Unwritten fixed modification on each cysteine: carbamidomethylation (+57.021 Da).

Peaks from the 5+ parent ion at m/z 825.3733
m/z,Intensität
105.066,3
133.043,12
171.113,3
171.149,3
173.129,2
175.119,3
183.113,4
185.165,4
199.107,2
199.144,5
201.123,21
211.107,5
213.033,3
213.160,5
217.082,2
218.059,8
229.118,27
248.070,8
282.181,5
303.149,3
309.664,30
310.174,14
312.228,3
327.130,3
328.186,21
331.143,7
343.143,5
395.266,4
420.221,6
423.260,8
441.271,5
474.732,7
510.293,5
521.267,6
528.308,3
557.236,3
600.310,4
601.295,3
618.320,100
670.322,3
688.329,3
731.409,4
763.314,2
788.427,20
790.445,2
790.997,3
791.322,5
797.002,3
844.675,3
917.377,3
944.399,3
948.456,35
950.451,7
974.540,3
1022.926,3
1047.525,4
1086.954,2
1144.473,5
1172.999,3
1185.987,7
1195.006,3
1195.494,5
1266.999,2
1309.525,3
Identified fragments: 618.320 (y(6)) | 948.456 (y(9)) | 309.664 (y(6)^2+) | 229.118 (b(2)) | 328.186 (b(3)) | 201.123 (a(2)) | 788.427 (y(8)) | 310.174 (b(3)-18) | 133.043 (C(cam) immonium) | 218.059 (int. CG) | 423.260 (b(4)-18) | 248.070 (int. SC) | 474.732 (y(9)^2+) | 331.143 (int. CGL) | 521.267 (y(5)) | 420.221 (y(4)) | 441.271 (b(4)) | 213.160 (int. VL) | 199.144 (int. VV) | 211.107 (b(2)-18) | 510.293 (b(5)-18) | 1047.525 (y(10)) | 185.165 (int. VL-28) | 731.409 (y(7)) | 600.310 (y(6)-18) | 327.130 (int. PN[Deamidated]GG) | 528.308 (b(5)) | 312.228 (int. VVL) | 688.329 (b(6)) | 175.119 (y(1)) | 670.322 (b(6)-18) | 171.113 (int. GL) | 601.295 (y(6)-17) | 171.149 (int. VV-28) | 217.082 (int. ES) | 199.107 (int. PT)
Peptide call: EVVLSCPN[Deamidated]GGSLTHTYTHIESCQCQDTVCGLPTGTSR
Assignment confidence: toss-up
Also possible: EVVLSCPNGGSLTHTYTHIESCQCQDTVCGLPTGTSR via the M+1 peak (long shot); EVVLSCPNGGSLTHTYTHIESCQ[Deamidated]CQDTVCGLPTGTSR (long shot); EVVLSCPNGGSLTHTYTHIESCQCQ[Deamidated]DTVCGLPTGTSR (long shot)
From protein: Mucin-2 (MUC2, Q02817) | Location: 5241-5277 | Protein's organism: Homo sapiens

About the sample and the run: The sample originates from Homo sapiens. Proteolysis: trypsin. The data were collected using HCD fragmentation.